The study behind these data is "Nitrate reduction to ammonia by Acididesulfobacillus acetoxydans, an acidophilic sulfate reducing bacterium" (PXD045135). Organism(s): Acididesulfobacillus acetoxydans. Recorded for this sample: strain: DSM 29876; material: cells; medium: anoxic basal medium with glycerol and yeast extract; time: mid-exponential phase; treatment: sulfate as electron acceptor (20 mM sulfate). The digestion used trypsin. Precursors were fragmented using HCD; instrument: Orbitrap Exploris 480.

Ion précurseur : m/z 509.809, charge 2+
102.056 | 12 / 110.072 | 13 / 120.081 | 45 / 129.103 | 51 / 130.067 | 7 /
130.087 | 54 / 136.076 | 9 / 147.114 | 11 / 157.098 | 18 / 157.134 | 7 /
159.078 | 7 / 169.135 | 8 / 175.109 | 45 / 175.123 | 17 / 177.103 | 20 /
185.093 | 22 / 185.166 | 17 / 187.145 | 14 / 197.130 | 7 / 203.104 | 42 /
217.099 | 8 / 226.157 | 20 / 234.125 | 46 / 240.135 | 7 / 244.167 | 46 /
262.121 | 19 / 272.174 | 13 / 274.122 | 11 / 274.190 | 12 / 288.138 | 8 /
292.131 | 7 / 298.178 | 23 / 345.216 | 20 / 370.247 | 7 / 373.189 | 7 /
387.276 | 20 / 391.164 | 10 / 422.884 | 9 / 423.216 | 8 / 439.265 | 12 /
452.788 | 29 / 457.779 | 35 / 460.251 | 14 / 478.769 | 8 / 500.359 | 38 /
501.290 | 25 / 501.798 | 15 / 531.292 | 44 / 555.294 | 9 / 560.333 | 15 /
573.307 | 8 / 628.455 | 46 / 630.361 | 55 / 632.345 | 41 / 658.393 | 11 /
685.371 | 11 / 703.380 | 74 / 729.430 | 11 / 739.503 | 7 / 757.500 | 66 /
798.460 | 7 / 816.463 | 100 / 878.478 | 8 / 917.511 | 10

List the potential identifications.
NFEKLVLR
Probability: 99%
Lower-ranked matches: nothing close

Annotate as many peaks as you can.
102.056 [imm. E], 120.081 [imm. F], 234.125 [a2], 262.121 [b2], 370.247 [y3-NH3], 387.276 [y3], 391.164 [b3], 452.788 [y7++], 500.359 [y4], 628.455 [y5], 632.345 [b5], 757.500 [y6]
Likely interfering peptide: TTLATWTPK [z=2] - 147.114 [y1], 203.104 [b2], 244.167 [y2], 345.216 [y3], 703.380 [y6], 816.463 [y7], 917.511 [y8]